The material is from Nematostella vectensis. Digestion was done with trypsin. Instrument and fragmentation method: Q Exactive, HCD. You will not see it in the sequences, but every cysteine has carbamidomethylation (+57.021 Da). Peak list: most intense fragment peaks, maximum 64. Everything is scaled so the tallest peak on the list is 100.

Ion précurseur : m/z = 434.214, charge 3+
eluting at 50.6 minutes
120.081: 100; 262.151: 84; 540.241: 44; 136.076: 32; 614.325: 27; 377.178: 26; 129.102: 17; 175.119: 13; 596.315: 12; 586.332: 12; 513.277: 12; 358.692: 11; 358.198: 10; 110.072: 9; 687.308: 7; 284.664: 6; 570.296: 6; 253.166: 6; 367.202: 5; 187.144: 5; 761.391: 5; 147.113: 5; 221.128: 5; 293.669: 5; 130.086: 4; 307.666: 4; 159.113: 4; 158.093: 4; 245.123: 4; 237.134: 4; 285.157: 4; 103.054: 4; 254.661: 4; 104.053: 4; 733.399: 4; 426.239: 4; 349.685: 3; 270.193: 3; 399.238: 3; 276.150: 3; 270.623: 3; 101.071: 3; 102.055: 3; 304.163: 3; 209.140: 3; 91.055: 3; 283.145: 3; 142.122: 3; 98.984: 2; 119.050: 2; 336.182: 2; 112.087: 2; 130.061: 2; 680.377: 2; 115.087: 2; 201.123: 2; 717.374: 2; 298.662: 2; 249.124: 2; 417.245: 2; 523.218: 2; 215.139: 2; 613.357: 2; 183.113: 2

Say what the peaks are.
immonium E (102.06), immonium R-NH3 (112.09), immonium F (120.08), immonium Y (136.08), y1-NH3 (158.09), y1 (175.12), internal-TF-CO (221.13), y2-NH3 (245.12), internal-TF (249.12), b2-NH3 (253.17), y2 (262.15), b2 (270.19), y4^2 (270.62), b5-H2O^2 (298.66), b5^2 (307.67), y3 (377.18), b3 (399.24), b4 (513.28), y4-NH3 (523.22), y4 (540.24), a5 (586.33), b5-H2O (596.32), b5 (614.33), y5 (687.31), a6 (733.40), b6 (761.39)

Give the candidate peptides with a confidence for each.
LRENTFYDSR
Assignment confidence: 0.99
Alternatives: none found